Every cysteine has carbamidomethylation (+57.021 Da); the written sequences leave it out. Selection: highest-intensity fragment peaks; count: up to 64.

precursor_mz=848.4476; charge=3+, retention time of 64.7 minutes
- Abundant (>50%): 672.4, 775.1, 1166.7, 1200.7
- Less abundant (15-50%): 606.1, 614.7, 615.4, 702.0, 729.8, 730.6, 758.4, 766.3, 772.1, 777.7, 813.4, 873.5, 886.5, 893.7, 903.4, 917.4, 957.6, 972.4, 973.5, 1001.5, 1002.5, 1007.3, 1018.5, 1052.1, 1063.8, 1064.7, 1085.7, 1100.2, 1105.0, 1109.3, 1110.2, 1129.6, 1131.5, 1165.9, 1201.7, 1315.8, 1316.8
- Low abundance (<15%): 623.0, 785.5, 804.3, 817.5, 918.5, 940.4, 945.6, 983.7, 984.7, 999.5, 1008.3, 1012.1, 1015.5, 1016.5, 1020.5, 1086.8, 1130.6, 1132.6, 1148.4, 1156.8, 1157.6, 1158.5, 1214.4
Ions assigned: 758.4 y7 | 873.5 y8 +D | 1085.7 y10 +IV | 1200.7 y11 +D | 1315.8 y12 +N[+0.9840] | 772.1 y14^2+ +KV | 1052.1 y18^2+ | 1165.9 y20^2+ +LD | 886.5 b7 | 1001.5 b8 +D | 1129.6 b9 +K | 614.7 b10^2+ +V | 672.4 b11^2+ +N[+0.9840] | 729.8 b12^2+ +D | 893.7 b15^2+ +IVD | 957.6 b16^2+ +Q | 1007.3 b17^2+ +V | 1063.8 b18^2+ +I | 972.4 y9 or y17^2+ | 1002.5 b8 iso1 | 1086.8 y10 iso1 | 1130.6 b9 iso1 | 1201.7 y11 iso1 | 1316.8 y12 iso1
Matches:
1. VILDCERDKVN[+0.9840]DIVDQVITIGK - secure, 98%
Modified residues: deamidation on N11
Monoisotopic mass: 2542.3313 Da
Precursor error: -4.0 ppm
Matched intensity: 48%
Neutral mass: 2542.321 Da

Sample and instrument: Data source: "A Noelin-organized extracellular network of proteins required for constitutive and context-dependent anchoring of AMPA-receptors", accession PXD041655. Species in the dataset: Mus musculus and Rattus norvegicus. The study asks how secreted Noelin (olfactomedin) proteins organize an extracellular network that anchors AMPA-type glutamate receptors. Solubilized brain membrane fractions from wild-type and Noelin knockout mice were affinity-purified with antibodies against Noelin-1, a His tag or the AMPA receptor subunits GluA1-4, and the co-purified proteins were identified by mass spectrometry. Sample details: method: Orbitrap Elite, nanoLC-MS/MS, CID top-10, positive; genotype: wild type; treatment: affinity purification with anti-GluA1-4 antibody mix. Enzyme used for proteolysis: trypsin. The experiment used CID for fragmentation. Fragments were measured at unit resolution, so match them within 0.5 m/z.